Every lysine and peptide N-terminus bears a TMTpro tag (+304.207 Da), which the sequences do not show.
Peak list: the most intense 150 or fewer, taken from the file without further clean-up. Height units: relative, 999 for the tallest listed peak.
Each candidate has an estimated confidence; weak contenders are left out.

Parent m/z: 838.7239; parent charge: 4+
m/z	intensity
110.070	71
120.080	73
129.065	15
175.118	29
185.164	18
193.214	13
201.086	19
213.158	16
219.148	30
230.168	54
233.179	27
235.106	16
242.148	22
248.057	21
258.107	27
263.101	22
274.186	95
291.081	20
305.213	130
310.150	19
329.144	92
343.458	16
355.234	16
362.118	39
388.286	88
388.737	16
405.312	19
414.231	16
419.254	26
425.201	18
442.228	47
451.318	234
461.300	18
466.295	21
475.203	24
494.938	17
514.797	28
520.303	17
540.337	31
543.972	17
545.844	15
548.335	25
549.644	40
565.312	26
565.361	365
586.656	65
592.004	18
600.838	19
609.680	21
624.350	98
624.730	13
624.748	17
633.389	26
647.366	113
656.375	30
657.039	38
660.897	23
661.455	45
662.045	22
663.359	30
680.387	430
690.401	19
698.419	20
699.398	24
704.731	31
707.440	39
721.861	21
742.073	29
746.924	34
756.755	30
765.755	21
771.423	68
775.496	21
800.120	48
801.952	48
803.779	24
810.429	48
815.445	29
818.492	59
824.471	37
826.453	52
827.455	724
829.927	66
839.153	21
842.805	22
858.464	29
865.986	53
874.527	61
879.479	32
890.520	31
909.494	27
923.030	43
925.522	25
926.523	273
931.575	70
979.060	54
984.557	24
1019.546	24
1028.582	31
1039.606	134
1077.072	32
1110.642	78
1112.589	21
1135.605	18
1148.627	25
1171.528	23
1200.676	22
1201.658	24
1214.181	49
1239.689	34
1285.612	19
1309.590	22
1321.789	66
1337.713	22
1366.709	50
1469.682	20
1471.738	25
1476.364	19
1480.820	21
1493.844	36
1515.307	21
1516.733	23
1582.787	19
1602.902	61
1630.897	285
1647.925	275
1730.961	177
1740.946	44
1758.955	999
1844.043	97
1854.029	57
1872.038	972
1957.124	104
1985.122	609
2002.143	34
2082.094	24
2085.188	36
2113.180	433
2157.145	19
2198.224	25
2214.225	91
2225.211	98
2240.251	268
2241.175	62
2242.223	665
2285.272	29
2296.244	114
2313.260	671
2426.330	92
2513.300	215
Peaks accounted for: 110.070 = imm H, 120.080 = imm F, 185.164 = LV-CO internal, 201.086 = EA internal, 213.158 = LV internal, 235.106 = FD-CO internal, 242.148 = QL internal, 258.107 = QE internal, 263.101 = FD internal, 305.213 = tag ion, 329.144 = QEA internal, 355.234 = QLI internal, 414.231 = y4²⁺, 419.254 = b1, 442.228 = IQEA internal, 451.318 = y1, 520.303 = y6²⁺, 540.337 = b4²⁺, 548.335 = y2-NH3, 565.361 = y2, 647.366 = b3, 663.359 = y3-NH3, 680.387 = y3, 810.429 = y4-NH3, 827.455 = y4, 909.494 = y5-NH3, 926.523 = y5, 984.557 = b12-NH3²⁺, 1039.606 = y6, 1110.642 = y7, 1148.627 = b15-NH3²⁺, 1239.689 = y8, 1321.789 = b6, 1480.820 = y10, 1493.844 = b8, 1602.902 = a9, 1630.897 = b9, 1730.961 = a10, 1740.946 = b10-H2O, 1758.955 = b10, 1844.043 = a11, 1854.029 = b11-H2O, 1872.038 = b11, 1957.124 = a12, 1985.122 = b12, 2085.188 = a13, 2113.180 = b13, 2214.225 = a14, 2225.211 = b14-NH3, 2242.223 = b14, 2285.272 = a15, 2296.244 = b15-NH3, 2313.260 = b15, 2426.330 = b16
Possible peptides:
* NIDKLEGDHQLIQEALVFDNK (prob. 99%)
Modifications: only the fixed ones
Molecular formula: C131[13C]21H246N32[15N]6O45
Share of listed intensity explained: 71%
Measured neutral mass: 3350.866 Da
Cleavage: one end was not made by the enzyme
Stretches of unproven order: I2-D3, L5-E6, G7-D8

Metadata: Taxon: Mus musculus. The sample: strain: C57BL/6J; genotype: wild type; mixed in run: ages 6, 15, 24 and 30 months. Protease for the digest: trypsin. Acquisition was done on Orbitrap Fusion Lumos.